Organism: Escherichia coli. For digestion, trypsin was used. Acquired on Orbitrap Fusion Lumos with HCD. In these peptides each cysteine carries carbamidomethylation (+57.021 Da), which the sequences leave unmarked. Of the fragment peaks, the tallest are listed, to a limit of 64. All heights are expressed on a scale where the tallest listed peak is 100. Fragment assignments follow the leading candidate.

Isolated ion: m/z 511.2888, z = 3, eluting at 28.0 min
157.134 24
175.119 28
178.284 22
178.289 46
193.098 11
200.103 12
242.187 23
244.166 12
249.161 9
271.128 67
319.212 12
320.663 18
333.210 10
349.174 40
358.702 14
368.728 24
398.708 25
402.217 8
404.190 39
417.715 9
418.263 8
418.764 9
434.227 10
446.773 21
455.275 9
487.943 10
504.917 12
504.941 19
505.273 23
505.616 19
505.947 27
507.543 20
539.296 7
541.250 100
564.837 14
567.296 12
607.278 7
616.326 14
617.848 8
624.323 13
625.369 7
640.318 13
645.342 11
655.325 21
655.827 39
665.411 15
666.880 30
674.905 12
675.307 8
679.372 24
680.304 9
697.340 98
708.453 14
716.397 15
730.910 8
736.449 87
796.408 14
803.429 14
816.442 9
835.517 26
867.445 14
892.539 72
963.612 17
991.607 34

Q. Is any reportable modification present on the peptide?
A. No reportable modification.

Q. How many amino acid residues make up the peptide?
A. 14 amino acid residues.

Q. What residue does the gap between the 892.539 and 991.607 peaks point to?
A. gap=99.068; residue=valine (V); residue mass=99.068

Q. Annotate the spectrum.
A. y1 175.119; b2 200.103; y4++ 271.128; y5++ 320.663; b6++ 333.210; y6++ 349.174; b7++ 368.728; y7++ 398.708; y3 404.190; b8++ 418.263; y8++ 434.227; b9++ 446.773; b4 455.275; precursor-NH3+++ 505.616; precursor-NH3+++ 13C 505.947; y10++ 539.296; y4 541.250; b11++ 564.837; y5 640.318; b6 665.411; y12++ 666.880; b13++ 679.372; y6 697.340; a7 708.453; y13++ 730.910; b7 736.449; y7 796.408; b8 835.517; y8 867.445; b9 892.539; a10 963.612; b10 991.607

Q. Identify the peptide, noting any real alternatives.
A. AQVRPLAVGVHNDR (prob. 99%)

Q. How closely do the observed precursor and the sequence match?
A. theoretical_mz=511.2866; error=+4.3 ppm.

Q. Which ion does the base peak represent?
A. Ion: y4. m/z: 541.250. Corresponds to the last 4 residues (HNDR), charge 1+.

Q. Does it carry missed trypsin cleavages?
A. No missed cleavages.